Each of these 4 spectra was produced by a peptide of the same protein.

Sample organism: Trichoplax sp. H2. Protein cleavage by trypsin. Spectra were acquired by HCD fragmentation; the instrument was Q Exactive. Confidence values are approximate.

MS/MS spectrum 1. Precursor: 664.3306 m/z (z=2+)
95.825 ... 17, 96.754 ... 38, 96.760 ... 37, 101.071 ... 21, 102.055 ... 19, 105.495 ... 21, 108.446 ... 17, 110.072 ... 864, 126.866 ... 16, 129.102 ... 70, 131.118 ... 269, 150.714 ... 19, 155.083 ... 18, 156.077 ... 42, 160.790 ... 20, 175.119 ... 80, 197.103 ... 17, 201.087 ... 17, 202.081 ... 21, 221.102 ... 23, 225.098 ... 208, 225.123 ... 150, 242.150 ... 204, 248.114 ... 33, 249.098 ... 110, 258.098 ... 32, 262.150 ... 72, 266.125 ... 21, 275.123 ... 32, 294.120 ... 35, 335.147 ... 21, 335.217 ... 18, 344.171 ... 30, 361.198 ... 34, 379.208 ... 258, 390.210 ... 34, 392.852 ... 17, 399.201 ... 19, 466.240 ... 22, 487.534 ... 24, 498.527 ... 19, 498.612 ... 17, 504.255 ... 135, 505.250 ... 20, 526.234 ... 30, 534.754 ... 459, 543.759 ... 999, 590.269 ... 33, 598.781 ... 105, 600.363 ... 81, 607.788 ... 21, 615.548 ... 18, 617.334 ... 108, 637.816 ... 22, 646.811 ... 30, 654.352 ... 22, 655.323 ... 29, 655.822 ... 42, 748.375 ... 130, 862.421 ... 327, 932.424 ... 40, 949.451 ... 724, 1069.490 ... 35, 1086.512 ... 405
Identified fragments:
imm(Q): 101.071
imm(H): 110.072
y1: 175.119
internal-HS-CO: 197.103
internal-SN: 202.081
internal-HS: 225.098
b2-NH3: 225.123
b2: 242.150
y2: 262.150
internal-QH: 266.125
b3-H2O: 361.198
b3: 379.208
y3: 390.210
b4: 466.240
y4: 504.255
y9-H2O²⁺: 534.754
y9²⁺: 543.759
y10-H2O²⁺: 598.781
y10²⁺: 607.788
y5: 617.334
parent-H2O²⁺: 655.323
parent-NH3²⁺: 655.822
y6: 748.375
y7: 862.421
y8-NH3: 932.424
y8: 949.451
y9-NH3: 1069.490
y9: 1086.512
Ranking:
1. IQHSNMLNQSR (0.99)

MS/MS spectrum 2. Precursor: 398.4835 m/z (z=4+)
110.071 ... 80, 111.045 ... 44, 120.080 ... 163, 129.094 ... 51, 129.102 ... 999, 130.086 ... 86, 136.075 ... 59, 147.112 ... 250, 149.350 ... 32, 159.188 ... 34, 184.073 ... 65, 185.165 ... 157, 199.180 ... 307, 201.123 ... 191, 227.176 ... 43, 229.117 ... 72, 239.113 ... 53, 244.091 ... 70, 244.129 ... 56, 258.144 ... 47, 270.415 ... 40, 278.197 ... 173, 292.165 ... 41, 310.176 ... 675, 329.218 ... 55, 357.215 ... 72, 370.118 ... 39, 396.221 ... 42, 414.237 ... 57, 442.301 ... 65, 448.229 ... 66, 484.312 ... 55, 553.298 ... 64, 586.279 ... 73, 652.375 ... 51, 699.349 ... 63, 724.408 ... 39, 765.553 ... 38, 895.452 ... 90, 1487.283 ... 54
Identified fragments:
y1-H2O: 129.102
y1-NH3: 130.086
imm(Y): 136.075
y1: 147.112
a2: 199.180
b2: 227.176
internal-GDA: 244.091
y2-H2O: 292.165
y2: 310.176
internal-KEV: 357.215
internal-DAVK: 414.237
y8²⁺: 448.229
b4: 484.312
y4: 553.298
y8: 895.452
Ranking:
1. LIKEVIGDAVKDYK (0.99)

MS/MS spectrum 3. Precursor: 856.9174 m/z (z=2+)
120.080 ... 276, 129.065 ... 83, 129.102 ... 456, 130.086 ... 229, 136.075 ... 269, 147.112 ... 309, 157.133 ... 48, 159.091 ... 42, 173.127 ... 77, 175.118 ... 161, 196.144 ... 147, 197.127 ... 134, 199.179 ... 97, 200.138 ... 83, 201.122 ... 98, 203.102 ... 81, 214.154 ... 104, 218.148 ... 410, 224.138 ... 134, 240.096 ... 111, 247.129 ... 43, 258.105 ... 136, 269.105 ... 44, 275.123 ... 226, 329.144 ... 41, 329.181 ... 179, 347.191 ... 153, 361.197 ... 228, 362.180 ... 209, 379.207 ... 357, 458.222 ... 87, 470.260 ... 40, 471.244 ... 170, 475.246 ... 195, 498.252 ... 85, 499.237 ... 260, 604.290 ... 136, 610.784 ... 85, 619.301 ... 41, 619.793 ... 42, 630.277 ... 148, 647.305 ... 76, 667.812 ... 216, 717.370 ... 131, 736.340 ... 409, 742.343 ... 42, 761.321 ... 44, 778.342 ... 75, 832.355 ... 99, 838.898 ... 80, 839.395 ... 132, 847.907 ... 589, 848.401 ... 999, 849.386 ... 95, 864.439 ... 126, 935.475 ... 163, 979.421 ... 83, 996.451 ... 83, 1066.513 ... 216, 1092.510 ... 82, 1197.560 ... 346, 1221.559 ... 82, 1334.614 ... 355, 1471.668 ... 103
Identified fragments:
imm(F): 120.080
y1-H2O: 129.102
y1-NH3: 130.086
y1: 147.112
y2-H2O: 200.138
y2-NH3: 201.122
a2: 214.154
y2: 218.148
b2-H2O: 224.138
internal-EQ-H2O: 240.096
internal-HH-CO: 247.129
internal-EQ: 258.105
internal-HM: 269.105
internal-HH: 275.123
internal-QEA: 329.144
y3-H2O: 329.181
y3: 347.191
b3-H2O: 361.197
b3-NH3: 362.180
b3: 379.207
y4-NH3: 458.222
y4: 475.246
b4-H2O: 498.252
b4-NH3: 499.237
y5: 604.290
b10-H2O²⁺: 610.784
b10²⁺: 619.793
b5-NH3: 630.277
b5: 647.305
y11²⁺: 667.812
y6: 717.370
y12²⁺: 736.340
b6-NH3: 761.321
b6: 778.342
b7-NH3: 832.355
parent-H2O²⁺: 847.907
parent-NH3²⁺: 848.401
b7: 849.386
y7: 864.439
y8: 935.475
b8-NH3: 979.421
b8: 996.451
y9: 1066.513
b9-NH3: 1092.510
y10: 1197.560
b10-NH3: 1221.559
y11: 1334.614
y12: 1471.668
Ranking:
1. QIHHMMAFIEQEAK (0.99)

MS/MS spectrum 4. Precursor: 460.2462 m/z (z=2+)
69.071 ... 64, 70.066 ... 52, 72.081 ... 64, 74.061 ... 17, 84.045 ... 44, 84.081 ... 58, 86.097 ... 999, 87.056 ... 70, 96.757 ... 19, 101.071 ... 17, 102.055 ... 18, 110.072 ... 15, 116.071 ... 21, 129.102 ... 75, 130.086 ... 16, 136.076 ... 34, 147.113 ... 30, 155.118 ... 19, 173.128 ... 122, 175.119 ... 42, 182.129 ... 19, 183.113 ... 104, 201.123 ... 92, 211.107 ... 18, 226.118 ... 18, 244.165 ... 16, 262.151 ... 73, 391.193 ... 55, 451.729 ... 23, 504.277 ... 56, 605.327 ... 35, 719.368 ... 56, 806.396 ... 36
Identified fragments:
imm(T): 74.061
imm(E-H2O): 84.045
imm(L/I): 86.097
imm(N): 87.056
imm(E): 102.055
a2: 173.128
y1: 175.119
b2-H2O: 183.113
b2: 201.123
y2: 262.151
y3: 391.193
parent-NH3²⁺: 451.729
y4: 504.277
y5: 605.327
y6: 719.368
y7: 806.396
Ranking:
1. ISNTLESR (0.99)

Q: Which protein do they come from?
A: V-type proton ATPase subunit E (TRIADDRAFT_63784, B3RT30, Trichoplax adhaerens).

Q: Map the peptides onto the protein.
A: QIHHMMAFIEQEAK (11-24), IQHSNMLNQSR (70-80), LIKEVIGDAVKDYK (143-156), ISNTLESR (192-199).

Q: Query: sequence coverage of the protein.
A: They cover 47 of 226 residues (21%).